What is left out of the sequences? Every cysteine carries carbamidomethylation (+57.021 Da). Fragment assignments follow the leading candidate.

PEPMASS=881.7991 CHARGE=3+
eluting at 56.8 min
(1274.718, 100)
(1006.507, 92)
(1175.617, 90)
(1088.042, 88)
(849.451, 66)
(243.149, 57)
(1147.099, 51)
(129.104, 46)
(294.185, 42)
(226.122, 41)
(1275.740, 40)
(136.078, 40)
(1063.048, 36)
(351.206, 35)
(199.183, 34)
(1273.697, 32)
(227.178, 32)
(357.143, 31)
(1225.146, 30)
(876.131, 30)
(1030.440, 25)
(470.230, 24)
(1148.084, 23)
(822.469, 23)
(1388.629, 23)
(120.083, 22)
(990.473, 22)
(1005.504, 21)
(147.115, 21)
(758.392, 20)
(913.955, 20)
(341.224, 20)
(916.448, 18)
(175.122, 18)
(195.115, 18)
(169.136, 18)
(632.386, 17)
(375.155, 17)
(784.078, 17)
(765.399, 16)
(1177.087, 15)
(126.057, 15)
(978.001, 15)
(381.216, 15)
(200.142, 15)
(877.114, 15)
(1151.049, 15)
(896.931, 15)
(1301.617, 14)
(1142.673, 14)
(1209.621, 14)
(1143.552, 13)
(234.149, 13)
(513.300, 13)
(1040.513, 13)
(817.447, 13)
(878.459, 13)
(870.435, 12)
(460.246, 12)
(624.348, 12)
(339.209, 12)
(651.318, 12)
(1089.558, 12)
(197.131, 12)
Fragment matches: 147.115 -> y_1 +K, 234.149 -> y_2 +S, 381.216 -> y_3 +F, 624.348 -> y_5 +KD, 1030.440 -> y_8 +CMD, 1143.552 -> y_9 +L, 1301.617 -> y_11 +SA, 651.318 -> y_11++, 1388.629 -> y_12 +S, 916.448 -> y_17++, 1088.042 -> y_20++ +PFV, 227.178 -> b_2 +LL, 341.224 -> b_3 +N, 1142.673 -> b_11, 129.104 -> y_1-H2O, 513.300 -> b_10-H2O++, 199.183 -> a_2, 876.131 -> prec-NH3+++, 120.083 -> immonium F
Best match: LLNKPFVGSSVLSSALCMDKDFSK - 0.90
PTMs: only the fixed ones
Formula: C117H191N29O36S2
Precursor error: +11.6 ppm
Bonds covered: 13 of 23
Observed mass: 2642.375 Da

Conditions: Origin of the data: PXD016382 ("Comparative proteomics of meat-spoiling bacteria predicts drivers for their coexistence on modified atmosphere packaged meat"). Recorded for this sample: material: bacterial cells; medium: meat simulation medium; time: exponential growth phase. Proteins were digested with trypsin. MS/MS on Q Exactive HF-X, fragmentation by HCD.